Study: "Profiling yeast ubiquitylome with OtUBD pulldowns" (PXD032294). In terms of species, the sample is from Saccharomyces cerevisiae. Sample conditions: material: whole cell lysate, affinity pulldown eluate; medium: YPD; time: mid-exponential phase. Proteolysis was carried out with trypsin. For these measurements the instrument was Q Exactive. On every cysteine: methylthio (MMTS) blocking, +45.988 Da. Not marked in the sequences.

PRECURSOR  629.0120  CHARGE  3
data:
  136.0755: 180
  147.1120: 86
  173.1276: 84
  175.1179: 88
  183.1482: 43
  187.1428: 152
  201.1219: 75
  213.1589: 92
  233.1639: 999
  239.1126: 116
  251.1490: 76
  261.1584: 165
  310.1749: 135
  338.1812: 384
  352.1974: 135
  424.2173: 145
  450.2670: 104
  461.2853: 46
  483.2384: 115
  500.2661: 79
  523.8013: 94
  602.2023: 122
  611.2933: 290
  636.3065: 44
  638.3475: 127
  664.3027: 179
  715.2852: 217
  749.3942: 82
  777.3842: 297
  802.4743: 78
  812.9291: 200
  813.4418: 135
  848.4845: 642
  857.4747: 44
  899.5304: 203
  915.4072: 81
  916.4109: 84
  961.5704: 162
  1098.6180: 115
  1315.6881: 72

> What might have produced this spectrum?
FISNDPLHLPITLNYK
Match confidence: confident, 99%
Alternative assignments: none

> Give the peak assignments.
147.1120 is y1+, 310.1749 is y2+, 424.2173 is y3+, 638.3475 is y5+, 848.4845 is y7+, 961.5704 is y8+, 1098.6180 is y9+, 812.9291 is y14++, 261.1584 is b2+, 233.1639 is a2+, 173.1276 is IS-CO internal, 201.1219 is IS internal, 251.1490 is LH internal, 461.2853 is PLHL internal, 136.0755 is imm. Y